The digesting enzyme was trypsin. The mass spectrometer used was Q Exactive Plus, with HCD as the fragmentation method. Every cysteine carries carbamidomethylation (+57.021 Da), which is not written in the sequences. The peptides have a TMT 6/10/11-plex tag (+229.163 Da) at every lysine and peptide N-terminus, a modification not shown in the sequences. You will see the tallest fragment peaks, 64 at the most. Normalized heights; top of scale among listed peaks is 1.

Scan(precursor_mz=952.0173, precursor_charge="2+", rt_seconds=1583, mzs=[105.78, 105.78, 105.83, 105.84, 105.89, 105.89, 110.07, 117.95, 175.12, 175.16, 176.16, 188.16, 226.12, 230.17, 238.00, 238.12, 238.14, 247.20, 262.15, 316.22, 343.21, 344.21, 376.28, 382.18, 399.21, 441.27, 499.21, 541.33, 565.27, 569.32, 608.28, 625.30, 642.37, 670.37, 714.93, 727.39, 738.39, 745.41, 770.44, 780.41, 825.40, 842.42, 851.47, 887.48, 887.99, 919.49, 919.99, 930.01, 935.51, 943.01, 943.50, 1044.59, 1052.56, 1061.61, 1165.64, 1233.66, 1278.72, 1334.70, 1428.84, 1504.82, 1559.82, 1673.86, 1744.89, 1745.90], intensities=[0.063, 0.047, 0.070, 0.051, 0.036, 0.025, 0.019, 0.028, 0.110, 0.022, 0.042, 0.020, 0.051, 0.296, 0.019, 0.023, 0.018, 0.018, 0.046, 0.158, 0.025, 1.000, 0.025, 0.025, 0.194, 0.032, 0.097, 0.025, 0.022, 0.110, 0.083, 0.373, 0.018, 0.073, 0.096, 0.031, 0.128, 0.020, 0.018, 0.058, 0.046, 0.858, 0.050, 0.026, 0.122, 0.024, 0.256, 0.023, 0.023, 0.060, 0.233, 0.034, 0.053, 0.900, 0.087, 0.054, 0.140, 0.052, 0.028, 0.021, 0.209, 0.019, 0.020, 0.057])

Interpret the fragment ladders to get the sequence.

A precursor at m/z 952.0173 with charge 2+ means a neutral mass of 1902.020 Da.

y series, read from the C-terminus, starting from water plus a proton (19.018):
y1 175.12: +156.10 = R
y2 262.15: +87.03 = S
y3 399.21: +137.06 = H
y5 625.30: +226.09 = a gap consistent with E + P
y6 738.39: +113.09 = L/I
y7 851.47: +113.08 = L/I
y9 1061.61: +210.14 = a gap consistent with L/I + P
y11 1233.66: +172.05 = a gap consistent with D + G
y12 1334.70: +101.04 = T
y14 1559.82: +225.12 = a gap consistent with P + Q
From the end of the y ladder to the whole peptide (MH+): 343.21 = N with the terminal +229.16

Reading the b ions from the N-terminus, with a proton (1.007) as the start:
b1 344.21: +343.20 = N with the terminal +229.16
b2 441.27: +97.06 = P
b3 569.32: +128.05 = Q
b4 670.37: +101.05 = T
b5 727.39: +57.02 = G
b6 842.42: +115.03 = D
b8 1052.56: +210.14 = a gap consistent with L/I + P
b9 1165.64: +113.08 = L/I
b10 1278.72: +113.08 = L/I
b12 1504.82: +226.10 = a gap consistent with E + P
From the last b ion up to MH+ less water: 380.20 = a gap, left open

These steps get as far as NPQTGD{210.14}LL{226.10}HSR, leaving the gaps open. Leu and Ile weigh the same, so both are written L.

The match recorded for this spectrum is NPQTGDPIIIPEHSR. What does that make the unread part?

210.14 = PI (calculated 210.137)
226.10 = PE (calculated 226.095)
The whole peptide comes to 1902.016 Da, against 1902.020 measured.

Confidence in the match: 99%
Annotation: 110.07 (H immonium) | 175.12 (y1) | 226.12 (int. PQ) | 230.17 (cleaved tag) | 262.15 (y2) | 316.22 (a1) | 344.21 (b1) | 382.18 (y3-17) | 399.21 (y3) | 441.27 (b2) | 499.21 (int. PQTGD) | 541.33 (a3) | 569.32 (b3) | 608.28 (y5-17) | 625.30 (y5) | 642.37 (a4) | 670.37 (b4) | 727.39 (b5) | 738.39 (y6) | 780.41 (y14^2) | 825.40 (b6-17) | 842.42 (b6) | 851.47 (y7) | 943.01 (prec-18^2) | 943.50 (prec-17^2) | 1044.59 (y9-17) | 1052.56 (b8) | 1061.61 (y9) | 1165.64 (b9) | 1233.66 (y11) | 1278.72 (b10) | 1334.70 (y12) | 1504.82 (b12) | 1559.82 (y14)